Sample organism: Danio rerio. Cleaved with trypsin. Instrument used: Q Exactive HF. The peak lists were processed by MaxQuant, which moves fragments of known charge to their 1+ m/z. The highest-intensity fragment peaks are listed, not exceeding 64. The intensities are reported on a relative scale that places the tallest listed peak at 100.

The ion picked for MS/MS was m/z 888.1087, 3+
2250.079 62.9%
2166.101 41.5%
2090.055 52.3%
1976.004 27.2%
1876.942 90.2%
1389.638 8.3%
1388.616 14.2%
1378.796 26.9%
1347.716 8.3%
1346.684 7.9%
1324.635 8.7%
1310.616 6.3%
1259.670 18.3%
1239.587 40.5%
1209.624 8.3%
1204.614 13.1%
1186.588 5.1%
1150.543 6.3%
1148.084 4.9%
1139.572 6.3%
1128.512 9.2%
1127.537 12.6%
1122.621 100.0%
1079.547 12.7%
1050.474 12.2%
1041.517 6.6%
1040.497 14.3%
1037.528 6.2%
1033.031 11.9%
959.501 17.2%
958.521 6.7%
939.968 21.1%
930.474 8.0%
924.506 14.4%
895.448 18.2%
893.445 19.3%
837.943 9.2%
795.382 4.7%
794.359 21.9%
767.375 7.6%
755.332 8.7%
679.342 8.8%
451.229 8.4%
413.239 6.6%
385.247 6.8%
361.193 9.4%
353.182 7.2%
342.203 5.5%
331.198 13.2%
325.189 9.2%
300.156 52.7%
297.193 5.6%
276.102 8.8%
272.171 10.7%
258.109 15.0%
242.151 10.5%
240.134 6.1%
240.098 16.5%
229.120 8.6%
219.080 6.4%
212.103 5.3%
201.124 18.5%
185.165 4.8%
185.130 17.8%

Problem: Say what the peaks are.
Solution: 272.171 (y2); 924.506 (y8); 1122.621 (y10); 1259.670 (y11); 1346.684 (y12); 837.943 (y15++); 895.448 (y16++); 1876.942 (y17); 1976.004 (y18); 2090.055 (y19); 2250.079 (y20); 1239.587 (y22++); 185.130 (b2); 300.156 (b3); 413.239 (b4); 930.474 (y17-NH3++); 201.124 (int. IS); 229.120 (int. ID); 342.203 (int. IDL)

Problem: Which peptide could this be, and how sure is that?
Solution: AIDLC[+57.0215]NVSDNTISHPTPAEEILPR (0.99)

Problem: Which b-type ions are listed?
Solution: b2, b3 and b4.

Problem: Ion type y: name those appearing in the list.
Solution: y2, y8, y10, y11, y12, y15, y16, y17, y18, y19, y20 and y22.